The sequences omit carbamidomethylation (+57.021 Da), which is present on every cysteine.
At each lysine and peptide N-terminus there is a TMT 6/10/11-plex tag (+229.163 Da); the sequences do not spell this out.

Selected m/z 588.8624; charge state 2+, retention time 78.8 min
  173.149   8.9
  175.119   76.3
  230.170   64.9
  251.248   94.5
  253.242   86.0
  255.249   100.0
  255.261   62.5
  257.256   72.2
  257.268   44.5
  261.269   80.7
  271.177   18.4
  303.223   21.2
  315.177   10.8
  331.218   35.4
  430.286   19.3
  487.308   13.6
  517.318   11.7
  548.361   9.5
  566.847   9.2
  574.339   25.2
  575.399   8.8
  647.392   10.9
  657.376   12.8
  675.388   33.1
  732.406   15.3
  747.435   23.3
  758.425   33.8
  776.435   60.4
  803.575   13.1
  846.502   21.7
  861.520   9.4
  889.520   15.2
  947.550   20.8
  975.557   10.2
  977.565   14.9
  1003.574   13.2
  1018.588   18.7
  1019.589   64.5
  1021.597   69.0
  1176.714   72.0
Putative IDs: {"TVGSTTLIR": "99%"}
Theoretical neutral mass: 1175.7077 Da
Precursor mass error: +2.2 ppm
Explained intensity: 40%
Bond coverage: 8 of 8
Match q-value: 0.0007
Protein match: Fatty acid-binding protein, liver-type (A0A3Q2GN34)
Taxon: Cyprinodon variegatus
Neutral mass: 1175.710 Da
Marked peaks:
ion	m/z
y1	175.119
prec	1176.714
whole tag	230.170
b6	776.435
b1	331.218
b6-18	758.425
b5	675.388
b4	574.339
y7	747.435
y8	846.502
a1	303.223
b2	430.286
y2-17	271.177
b7	889.520
b3	487.308
b5-18	657.376
a5	647.392
a7	861.520

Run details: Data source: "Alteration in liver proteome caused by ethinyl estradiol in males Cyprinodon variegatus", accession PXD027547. organism=Cyprinodon variegatus. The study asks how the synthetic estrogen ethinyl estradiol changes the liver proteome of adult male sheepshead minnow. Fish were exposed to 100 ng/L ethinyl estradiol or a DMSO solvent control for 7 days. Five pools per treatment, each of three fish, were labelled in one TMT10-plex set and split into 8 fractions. Sample details: run type: fraction series; material: liver; sex: male; TMT mix: 5 ethinyl estradiol 100 ng/L pools and 5 solvent control (DMSO) pools; time: 7 days exposure. The digesting enzyme was trypsin. What were the spectra measured on? LTQ Orbitrap Elite.